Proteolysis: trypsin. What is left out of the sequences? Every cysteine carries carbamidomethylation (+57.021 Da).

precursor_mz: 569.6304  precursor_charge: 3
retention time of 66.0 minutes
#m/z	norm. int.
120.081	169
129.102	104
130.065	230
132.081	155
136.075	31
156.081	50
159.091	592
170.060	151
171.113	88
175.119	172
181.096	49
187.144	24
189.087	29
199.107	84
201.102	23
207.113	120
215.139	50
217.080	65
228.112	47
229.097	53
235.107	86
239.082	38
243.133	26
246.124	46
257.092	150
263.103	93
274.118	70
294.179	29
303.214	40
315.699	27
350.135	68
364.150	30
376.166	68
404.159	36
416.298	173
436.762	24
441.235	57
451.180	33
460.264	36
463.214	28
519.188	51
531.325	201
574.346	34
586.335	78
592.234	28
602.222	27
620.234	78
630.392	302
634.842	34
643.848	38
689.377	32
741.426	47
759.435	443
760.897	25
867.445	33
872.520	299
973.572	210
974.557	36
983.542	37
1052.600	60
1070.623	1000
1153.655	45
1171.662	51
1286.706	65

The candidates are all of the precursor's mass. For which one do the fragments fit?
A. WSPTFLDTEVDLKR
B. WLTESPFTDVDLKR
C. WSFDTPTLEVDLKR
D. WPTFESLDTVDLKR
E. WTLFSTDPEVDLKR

C (WSFDTPTLEVDLKR).

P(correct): 99%
Peaks accounted for: 120.081 -> F immonium, 159.091 -> W immonium, 171.113 -> internal TP-CO, 175.119 -> y1, 181.096 -> internal TP-H2O, 187.144 -> internal TL-CO, 189.087 -> internal DT-CO, 199.107 -> internal TP, 207.113 -> internal SF-CO, 215.139 -> internal TL, 217.080 -> internal DT, 235.107 -> internal SF, 243.133 -> internal LE, 246.124 -> a2, 263.103 -> internal FD, 274.118 -> b2, 303.214 -> y2, 315.699 -> y5(2+), 350.135 -> internal SFD, 364.150 -> internal FDT, 416.298 -> y3, 436.762 -> y7(2+), 441.235 -> internal PTLE, 451.180 -> internal SFDT, 531.325 -> y4, 586.335 -> y10(2+), 630.392 -> y5, 634.842 -> y11-H2O(2+), 643.848 -> y11(2+), 741.426 -> y6-H2O, 759.435 -> y6, 760.897 -> y13(2+), 872.520 -> y7, 973.572 -> y8, 1052.600 -> y9-H2O, 1070.623 -> y9, 1153.655 -> y10-H2O, 1171.662 -> y10, 1286.706 -> y11